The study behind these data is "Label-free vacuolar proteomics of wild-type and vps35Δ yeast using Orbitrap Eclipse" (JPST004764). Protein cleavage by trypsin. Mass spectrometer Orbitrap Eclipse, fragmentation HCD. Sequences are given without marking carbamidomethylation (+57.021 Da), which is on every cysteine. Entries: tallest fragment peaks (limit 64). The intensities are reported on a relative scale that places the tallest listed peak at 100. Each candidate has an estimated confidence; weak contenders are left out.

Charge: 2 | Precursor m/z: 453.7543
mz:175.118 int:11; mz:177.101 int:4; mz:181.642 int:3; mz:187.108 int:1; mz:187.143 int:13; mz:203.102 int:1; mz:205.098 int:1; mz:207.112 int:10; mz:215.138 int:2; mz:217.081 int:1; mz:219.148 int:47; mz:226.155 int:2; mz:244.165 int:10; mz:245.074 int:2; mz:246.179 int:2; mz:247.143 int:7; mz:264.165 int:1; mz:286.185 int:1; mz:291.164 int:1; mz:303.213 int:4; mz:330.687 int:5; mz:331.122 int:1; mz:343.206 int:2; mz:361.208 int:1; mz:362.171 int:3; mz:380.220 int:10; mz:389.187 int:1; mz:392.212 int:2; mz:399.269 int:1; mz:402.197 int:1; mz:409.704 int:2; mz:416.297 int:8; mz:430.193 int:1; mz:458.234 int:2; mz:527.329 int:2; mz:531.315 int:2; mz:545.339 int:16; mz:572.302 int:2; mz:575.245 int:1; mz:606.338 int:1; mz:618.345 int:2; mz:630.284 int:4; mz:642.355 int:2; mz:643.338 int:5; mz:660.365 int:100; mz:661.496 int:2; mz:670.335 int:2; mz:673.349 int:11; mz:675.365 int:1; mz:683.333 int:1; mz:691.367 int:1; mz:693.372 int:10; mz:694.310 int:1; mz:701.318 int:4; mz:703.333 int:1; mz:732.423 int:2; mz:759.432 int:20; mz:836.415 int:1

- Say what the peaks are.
  y1 (175.118) | y2 (303.213) | y3 (416.297) | y4 (545.339) | y5 (660.365) | y5^2+ (330.687) | y6 (759.432) | y6^2+ (380.220) | b2 (247.143) | b3 (362.171) | y2-NH3 (286.185) | y3-NH3 (399.269) | y4-H2O (527.329) | y4-H2O^2+ (264.165) | y5-H2O (642.355) | y5-NH3 (643.338) | a2 (219.148) | internal DE-CO (217.081) | internal DE (245.074)

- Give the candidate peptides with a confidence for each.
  {"FVDEIKR": "99%"}

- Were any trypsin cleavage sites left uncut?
  1: after K6.

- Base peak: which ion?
  m/z 660.365 is identified as y5, representing the last 5 residues (DEIKR), charge 1+.

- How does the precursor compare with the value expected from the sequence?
  That is an error of -3.3 ppm, since the calculated m/z is 453.7558.

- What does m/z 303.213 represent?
  Peak at m/z 303.213, assigned y2: the last 2 residues (KR), charge 1+.